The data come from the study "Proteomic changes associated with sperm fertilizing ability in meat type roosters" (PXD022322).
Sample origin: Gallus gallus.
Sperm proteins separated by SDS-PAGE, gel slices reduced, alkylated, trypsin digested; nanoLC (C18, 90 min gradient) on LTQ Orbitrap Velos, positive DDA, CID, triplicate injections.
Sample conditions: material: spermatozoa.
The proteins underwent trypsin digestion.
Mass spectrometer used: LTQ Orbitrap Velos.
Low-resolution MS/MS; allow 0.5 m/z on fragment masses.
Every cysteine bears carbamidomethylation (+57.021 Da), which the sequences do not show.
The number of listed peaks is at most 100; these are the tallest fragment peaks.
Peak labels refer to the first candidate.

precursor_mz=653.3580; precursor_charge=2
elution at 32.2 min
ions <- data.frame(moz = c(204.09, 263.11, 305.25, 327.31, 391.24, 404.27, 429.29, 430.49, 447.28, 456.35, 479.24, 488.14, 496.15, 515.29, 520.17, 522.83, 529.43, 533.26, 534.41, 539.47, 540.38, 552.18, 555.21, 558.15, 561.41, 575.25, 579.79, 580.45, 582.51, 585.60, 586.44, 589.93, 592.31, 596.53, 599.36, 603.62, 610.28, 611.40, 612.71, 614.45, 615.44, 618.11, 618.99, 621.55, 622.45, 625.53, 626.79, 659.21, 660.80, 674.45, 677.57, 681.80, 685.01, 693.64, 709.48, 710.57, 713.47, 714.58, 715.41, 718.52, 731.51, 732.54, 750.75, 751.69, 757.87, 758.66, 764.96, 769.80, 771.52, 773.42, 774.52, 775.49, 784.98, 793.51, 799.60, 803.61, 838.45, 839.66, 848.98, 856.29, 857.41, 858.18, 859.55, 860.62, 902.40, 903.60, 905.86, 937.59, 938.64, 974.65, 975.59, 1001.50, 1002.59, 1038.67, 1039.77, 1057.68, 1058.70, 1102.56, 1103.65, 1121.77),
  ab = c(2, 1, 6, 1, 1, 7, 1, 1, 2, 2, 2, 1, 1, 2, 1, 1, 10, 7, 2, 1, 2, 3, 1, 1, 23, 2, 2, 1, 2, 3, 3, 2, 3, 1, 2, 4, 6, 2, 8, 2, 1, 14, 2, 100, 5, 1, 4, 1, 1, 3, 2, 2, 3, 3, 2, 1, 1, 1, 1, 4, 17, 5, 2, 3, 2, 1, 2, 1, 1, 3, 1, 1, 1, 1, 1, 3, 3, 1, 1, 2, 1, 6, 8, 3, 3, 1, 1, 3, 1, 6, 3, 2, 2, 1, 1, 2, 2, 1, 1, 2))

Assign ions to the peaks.
y3+ = 305.25 | y4+ = 404.27 | y5+ = 533.26 | y7+ = 731.51 | y8+ = 859.55 | y9+ = 974.65 | y10+ = 1121.77 | y10++ = 561.41 | y11++ = 618.11 | b4+ = 447.28 | b5+ = 575.25 | b6+ = 674.45 | b7+ = 773.42 | b8+ = 902.40 | y6-H2O+ = 614.45 | y5+ M+1 = 534.41 | y7+ M+1 = 732.54 | b7+ M+1 = 774.52 | y8+ M+1 = 860.62 | b8+ M+1 = 903.60 | y9+ M+1 = 975.59

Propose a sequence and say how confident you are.
ALM[Oxidation]DKVVEVTGK - 99%

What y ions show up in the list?
y3, y4, y5, y7, y8, y9, y10 and y11.

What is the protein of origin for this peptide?
Phosphoglycerate kinase (PGK, P51903), residues 354 to 365 (shared; other genes: 1).

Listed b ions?
b4, b5, b6, b7 and b8.

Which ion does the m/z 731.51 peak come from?
The signal at m/z 731.51 is annotated y7+: the last 7 residues (VVEVTGK), charge 1+.